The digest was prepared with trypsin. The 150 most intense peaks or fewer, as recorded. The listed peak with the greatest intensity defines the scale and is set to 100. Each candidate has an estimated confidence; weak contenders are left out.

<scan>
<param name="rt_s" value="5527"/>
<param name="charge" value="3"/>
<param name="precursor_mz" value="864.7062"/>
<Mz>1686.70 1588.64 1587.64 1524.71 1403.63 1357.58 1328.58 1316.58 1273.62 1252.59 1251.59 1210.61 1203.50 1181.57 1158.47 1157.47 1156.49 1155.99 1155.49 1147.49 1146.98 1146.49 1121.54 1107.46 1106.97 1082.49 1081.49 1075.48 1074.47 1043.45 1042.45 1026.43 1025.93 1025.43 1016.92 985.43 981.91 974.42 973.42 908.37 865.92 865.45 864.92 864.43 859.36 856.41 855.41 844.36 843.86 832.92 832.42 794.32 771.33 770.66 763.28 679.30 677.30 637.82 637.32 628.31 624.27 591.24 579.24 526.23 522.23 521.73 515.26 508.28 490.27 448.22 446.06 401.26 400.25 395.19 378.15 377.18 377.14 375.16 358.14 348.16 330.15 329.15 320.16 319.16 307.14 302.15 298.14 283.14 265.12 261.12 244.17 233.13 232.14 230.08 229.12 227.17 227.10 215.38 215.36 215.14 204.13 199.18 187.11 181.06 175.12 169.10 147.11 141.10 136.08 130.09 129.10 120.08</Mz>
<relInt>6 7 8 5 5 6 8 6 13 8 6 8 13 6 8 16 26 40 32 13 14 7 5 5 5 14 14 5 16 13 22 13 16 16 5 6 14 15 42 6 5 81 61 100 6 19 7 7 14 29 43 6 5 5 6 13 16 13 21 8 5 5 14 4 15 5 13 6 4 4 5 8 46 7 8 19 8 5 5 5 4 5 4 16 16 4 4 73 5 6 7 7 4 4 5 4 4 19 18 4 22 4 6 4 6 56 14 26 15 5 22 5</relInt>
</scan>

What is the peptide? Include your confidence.
PANPYSFEVDDSIDGGNHGNAQC[Carbamidomethyl]K, probability 99%

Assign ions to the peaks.
b3 (283.14); b2 (169.10); y21^2+i (1155.99); y21^2 (1155.49); a2 (141.10); y21^2+2i (1156.49); y10 (1042.45); y1-H2O (129.10); y19^2+i (1025.93); y2 (307.14); y19^2 (1025.43); y6 (677.30); y11 (1157.47); immonium Y (136.08); y1 (147.11); y21-NH3^2 (1146.98); y16^2 (843.86); y11^2 (579.24); y18^2 (981.91); y13^2 (679.30); y22-H2O^2 (1203.50); y19^2+2i (1026.43); y10+i (1043.45); y21-NH3^2+i (1147.49); y15 (1587.64); y11+i (1158.47); y16^2+i (844.36); y21-H2O^2 (1146.49); internal PY-CO (233.13); y15+i (1588.64); y15^2 (794.32); y13 (1357.58); internal PY (261.12); y17^2 (908.37); y9 (985.43); y16 (1686.70); y20^2 (1106.97); y10^2 (521.73); y1-NH3 (130.09); y20^2+i (1107.46); y21^3 (770.66); internal PYSFE (624.27); internal EV (229.12); immonium F (120.08); y19-NH3^2 (1016.92); internal NPY (375.16); internal PYS (348.16); b5-NH3 (526.23); internal PYS-H2O (330.15); internal DGG (230.08)